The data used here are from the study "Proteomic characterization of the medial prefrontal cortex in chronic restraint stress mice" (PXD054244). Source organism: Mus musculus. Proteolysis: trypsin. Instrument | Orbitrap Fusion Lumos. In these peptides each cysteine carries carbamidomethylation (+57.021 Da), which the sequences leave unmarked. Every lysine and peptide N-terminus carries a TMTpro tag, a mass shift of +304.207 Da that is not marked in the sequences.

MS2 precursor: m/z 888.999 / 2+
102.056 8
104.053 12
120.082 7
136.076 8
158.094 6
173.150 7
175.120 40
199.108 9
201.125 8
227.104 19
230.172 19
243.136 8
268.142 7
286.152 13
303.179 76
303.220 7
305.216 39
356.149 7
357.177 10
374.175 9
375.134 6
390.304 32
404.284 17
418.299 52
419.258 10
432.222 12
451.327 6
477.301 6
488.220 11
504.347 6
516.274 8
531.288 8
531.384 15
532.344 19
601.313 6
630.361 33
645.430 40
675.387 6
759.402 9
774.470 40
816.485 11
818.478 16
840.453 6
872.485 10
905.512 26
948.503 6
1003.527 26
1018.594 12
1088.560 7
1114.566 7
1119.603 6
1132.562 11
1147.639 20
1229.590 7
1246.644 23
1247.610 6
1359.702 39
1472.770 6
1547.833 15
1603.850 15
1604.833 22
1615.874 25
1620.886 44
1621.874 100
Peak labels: 175.120 y1+; 303.179 y2+; 432.222 y3+; 531.288 y4+; 630.361 y5+; 759.402 y6+; 872.485 y7+; 1003.527 y8+; 1132.562 y9+; 1359.702 y11+; 418.299 b1+; 531.384 b2+; 645.430 b3+; 774.470 b4+; 905.512 b5+; 1018.594 b6+; 1147.639 b7+; 158.094 y1-NH3+; 286.152 y2-NH3+; 1114.566 y9-H2O+; 1229.590 y10-NH3+; 390.304 a1+; 243.136 LE internal; 357.177 LNE internal; 374.175 EML internal; 375.134 NEM internal; 488.220 LNEM internal; 102.056 immonium E; 104.053 immonium M; 305.216 tag ion
Best match: ILNEMLEVVEQR
Estimated confidence: very strong
Molecular formula: C71[13C]7H134N18[15N]2O24S; Share of listed intensity explained: 56%; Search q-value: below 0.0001; From protein: [F-actin]-monooxygenase MICAL3 (Mical3, Q8CJ19); Protein positions: 1947-1958; Observed mass: 1775.983 Da